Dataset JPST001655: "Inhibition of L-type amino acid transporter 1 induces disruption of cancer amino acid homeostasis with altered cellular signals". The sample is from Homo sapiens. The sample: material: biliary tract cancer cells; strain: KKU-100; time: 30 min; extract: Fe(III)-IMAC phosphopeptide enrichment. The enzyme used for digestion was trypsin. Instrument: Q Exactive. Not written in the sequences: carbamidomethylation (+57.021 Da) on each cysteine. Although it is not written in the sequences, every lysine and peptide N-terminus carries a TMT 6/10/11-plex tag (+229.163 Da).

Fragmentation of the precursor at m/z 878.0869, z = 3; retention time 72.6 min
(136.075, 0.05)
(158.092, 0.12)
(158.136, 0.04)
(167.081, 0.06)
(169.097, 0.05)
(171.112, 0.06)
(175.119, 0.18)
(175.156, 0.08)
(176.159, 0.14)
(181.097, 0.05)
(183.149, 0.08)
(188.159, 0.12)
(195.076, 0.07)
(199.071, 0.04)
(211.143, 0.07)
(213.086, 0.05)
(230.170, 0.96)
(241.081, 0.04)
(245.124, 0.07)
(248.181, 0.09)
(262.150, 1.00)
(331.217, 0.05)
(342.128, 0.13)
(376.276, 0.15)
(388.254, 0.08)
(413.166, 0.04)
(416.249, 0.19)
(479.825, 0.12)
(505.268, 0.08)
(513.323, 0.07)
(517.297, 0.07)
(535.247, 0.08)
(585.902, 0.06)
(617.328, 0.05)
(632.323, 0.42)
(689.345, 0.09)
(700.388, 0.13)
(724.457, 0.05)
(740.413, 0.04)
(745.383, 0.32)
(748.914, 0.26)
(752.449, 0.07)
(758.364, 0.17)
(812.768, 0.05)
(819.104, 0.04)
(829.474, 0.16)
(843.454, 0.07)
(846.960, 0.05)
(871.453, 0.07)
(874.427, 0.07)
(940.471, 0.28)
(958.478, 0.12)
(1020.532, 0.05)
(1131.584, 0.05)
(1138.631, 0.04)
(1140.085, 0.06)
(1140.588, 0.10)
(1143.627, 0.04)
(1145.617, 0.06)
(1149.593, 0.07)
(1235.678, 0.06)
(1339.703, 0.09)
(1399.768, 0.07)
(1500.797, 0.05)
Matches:
  WTDGS[Phospho]LS[Phospho]PPAKEPLASDSR: 99%
Precursor error: +0.0 ppm
Share of listed intensity explained: 59%
Backbone bonds with an ion: 11 of 18
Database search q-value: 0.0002
From protein: Rho guanine nucleotide exchange factor 11 (ARHGEF11, O15085)
Residues: 1474-1492
Measured neutral mass: 2631.239 Da
Ion assignments: 262.150 is y2; 230.170 is intact tag; 632.323 is b3; 745.383 is y7; 748.914 is y12++; 416.249 is b1; 175.119 is y1; 758.364 is b5-H3PO4; 700.388 is y11++; 158.092 is y1-NH3; 689.345 is b4; 183.149 is int(PL-CO); 388.254 is a1; 535.247 is y5; 1399.768 is y11; 871.453 is b6-H3PO4; 245.124 is y2-NH3; 752.449 is int(PPAKE); 517.297 is b2; 211.143 is int(PL); 874.427 is y8; 169.097 is int(PA)